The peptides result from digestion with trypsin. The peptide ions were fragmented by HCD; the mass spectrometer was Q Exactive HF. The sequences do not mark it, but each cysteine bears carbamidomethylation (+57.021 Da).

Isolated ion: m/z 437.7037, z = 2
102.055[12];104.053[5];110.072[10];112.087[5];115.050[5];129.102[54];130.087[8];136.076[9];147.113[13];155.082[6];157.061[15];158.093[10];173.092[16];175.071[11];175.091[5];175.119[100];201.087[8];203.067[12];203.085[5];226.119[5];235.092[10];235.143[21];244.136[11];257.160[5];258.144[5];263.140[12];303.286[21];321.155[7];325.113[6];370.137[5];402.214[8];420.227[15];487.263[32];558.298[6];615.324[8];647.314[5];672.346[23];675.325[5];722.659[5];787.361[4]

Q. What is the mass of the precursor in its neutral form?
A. The calculation (m/z − 1.00728) × 2 returns 873.393 Da.

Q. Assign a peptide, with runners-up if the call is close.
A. SDGGAPQSR
Match probability: 99%

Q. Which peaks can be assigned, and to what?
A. imm R-17 at 112.087 | GG internal at 115.050 | y1-17 at 158.093 | a2 at 175.071 | y1 at 175.119 | b2 at 203.067 | PQ internal at 226.119 | y4^2+ at 244.136 | b5-18 at 370.137 | y4 at 487.263 | y5 at 558.298 | y6 at 615.324 | y7 at 672.346 | y8 at 787.361